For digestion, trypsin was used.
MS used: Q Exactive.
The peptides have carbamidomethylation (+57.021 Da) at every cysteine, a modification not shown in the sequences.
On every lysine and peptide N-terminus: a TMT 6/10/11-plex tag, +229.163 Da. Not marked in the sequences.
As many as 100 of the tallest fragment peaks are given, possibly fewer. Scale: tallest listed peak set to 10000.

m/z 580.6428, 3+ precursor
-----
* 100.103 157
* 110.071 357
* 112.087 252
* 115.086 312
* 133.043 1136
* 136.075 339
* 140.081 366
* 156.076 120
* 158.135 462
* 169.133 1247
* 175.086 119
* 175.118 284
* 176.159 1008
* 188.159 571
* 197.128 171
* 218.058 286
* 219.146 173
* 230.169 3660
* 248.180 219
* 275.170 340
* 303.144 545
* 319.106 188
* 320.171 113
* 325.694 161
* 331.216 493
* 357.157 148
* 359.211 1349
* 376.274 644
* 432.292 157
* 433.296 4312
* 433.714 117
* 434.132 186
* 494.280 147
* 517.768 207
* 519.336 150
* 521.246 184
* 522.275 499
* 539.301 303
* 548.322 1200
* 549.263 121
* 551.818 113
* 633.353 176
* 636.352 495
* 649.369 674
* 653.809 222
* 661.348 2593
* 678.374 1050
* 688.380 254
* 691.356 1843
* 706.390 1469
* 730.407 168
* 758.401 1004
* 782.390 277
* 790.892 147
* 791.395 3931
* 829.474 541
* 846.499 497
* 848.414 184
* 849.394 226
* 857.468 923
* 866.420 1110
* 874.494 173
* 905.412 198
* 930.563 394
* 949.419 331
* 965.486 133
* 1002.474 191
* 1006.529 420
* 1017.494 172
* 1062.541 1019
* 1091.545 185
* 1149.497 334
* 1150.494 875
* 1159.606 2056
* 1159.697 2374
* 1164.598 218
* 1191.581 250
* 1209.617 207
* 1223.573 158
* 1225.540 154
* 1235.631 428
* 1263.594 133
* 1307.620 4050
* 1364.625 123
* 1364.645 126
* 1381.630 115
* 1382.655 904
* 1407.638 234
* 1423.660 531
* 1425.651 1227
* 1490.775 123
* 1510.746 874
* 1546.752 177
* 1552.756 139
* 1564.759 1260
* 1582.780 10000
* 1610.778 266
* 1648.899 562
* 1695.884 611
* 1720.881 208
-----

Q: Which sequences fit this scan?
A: EYRPVCGTDGK (99%)

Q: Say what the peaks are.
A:
- immonium R-NH3, 112.087
- immonium C(cam), 133.043
- immonium Y, 136.075
- cleaved tag, 230.169
- int. CGT, 319.106
- a1, 331.216
- int. PVC, 357.157
- b1, 359.211
- y1, 376.274
- y2, 433.296
- y6 2+, 433.714
- int. CGTD, 434.132
- a2, 494.280
- b6 2+, 517.768
- b2, 522.275
- y3, 548.322
- y4, 649.369
- b3-NH3, 661.348
- b3, 678.374
- y5-H2O, 688.380
- y10 2+, 691.356
- y5, 706.390
- b4-NH3, 758.401
- a5, 846.499
- y6-H2O, 848.414
- y6-NH3, 849.394
- b5-NH3, 857.468
- y6, 866.420
- b5, 874.494
- y7, 965.486
- b6-NH3, 1017.494
- y8, 1062.541
- b7, 1091.545
- b9, 1307.620
- b10, 1364.645

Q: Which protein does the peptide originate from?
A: Kazal-like domain-containing protein (NEMVEDRAFT_v1g113651, A7SCV8), residues 173 to 183.

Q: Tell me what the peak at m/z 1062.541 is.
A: It is y8 at m/z 1062.541: the last 8 residues (PVCGTDGK), charge 1+.

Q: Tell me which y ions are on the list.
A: y1, y2, y3, y4, y5, y6, y7, y8 and y10.